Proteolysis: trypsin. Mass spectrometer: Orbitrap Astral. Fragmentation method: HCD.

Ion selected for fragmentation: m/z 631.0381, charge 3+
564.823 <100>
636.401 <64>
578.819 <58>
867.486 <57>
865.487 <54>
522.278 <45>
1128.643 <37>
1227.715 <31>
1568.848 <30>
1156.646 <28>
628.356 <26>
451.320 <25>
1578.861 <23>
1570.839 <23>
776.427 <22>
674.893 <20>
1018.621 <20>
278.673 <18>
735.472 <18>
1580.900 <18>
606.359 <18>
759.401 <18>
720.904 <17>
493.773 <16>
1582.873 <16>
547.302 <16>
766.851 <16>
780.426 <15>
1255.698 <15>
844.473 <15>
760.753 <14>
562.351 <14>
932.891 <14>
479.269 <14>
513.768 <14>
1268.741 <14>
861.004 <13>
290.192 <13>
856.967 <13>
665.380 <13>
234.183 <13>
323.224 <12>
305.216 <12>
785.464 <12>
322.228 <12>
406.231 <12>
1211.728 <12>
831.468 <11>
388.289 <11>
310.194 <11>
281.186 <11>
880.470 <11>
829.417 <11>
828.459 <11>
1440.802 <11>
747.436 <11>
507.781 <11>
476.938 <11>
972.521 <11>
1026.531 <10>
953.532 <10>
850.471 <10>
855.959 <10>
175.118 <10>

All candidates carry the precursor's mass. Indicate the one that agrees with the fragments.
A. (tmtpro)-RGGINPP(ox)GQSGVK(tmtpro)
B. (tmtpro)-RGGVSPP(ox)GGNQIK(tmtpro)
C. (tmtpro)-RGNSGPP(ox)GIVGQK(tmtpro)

Answer C: (tmtpro)-RGNSGPP(ox)GIVGQK(tmtpro).

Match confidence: 0.90
Identified fragments: 451.320 -> y1; 290.192 -> y2++; 636.401 -> y3; 735.472 -> y4; 1018.621 -> y7; 776.427 -> b5; 493.773 -> b7++; 522.278 -> b8++; 1156.646 -> b9; 578.819 -> b9++; 1255.698 -> b10; 628.356 -> b10++; 1440.802 -> b12; 720.904 -> b12++; 562.351 -> y2-NH3; 310.194 -> y3-NH3++; 759.401 -> b5-NH3; 1026.531 -> b8-NH3; 513.768 -> b8-NH3++; 1128.643 -> a9; 1227.715 -> a10; 305.216 -> cleaved tag